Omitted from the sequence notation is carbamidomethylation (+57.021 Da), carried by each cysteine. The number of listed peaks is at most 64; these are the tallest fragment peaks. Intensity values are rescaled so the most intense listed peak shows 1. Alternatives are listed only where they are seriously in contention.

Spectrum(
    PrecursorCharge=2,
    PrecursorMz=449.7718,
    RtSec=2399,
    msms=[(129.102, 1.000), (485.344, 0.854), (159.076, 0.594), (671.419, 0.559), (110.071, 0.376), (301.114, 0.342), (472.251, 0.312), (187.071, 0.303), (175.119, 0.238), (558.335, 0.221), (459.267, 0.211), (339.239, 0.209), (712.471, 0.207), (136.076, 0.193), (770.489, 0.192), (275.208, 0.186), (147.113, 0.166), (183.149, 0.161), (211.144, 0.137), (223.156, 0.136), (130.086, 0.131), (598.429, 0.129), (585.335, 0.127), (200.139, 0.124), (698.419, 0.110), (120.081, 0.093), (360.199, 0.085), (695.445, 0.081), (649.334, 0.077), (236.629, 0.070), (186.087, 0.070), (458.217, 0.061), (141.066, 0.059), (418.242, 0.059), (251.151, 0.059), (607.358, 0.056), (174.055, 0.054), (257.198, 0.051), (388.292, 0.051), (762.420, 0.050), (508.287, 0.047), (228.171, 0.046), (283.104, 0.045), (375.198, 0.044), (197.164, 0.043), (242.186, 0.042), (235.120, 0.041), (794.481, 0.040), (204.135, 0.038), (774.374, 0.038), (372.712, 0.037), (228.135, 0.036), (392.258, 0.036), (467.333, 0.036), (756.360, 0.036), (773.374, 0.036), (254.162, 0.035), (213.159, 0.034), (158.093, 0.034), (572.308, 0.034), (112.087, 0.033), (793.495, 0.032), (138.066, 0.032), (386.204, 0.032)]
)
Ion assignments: 147.113 y1 +K; 275.208 y2 +K; 388.292 y3 +L; 485.344 y4 +P; 598.429 y5 +I; 712.471 y6 +N; 392.258 y7++ +A; 187.071 b2 +DA; 301.114 b3 +N; 129.102 y1-H2O; 130.086 y1-NH3; 257.198 y2-H2O; 467.333 y4-H2O; 695.445 y6-NH3; 283.104 b3-H2O; 159.076 a2; 339.239 internal PLK
Suggested sequence: DANIPLKK
Confidence: 0.99
Alternative assignments: nothing close
PTMs: none
Calculated monoisotopic mass: 897.5284 Da
Bonds covered: 7 of 7
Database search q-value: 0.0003
Neutral mass: 897.529 Da

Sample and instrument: Proteins were subjected to digestion with trypsin. Instrument and fragmentation method: Orbitrap Exploris 480, HCD.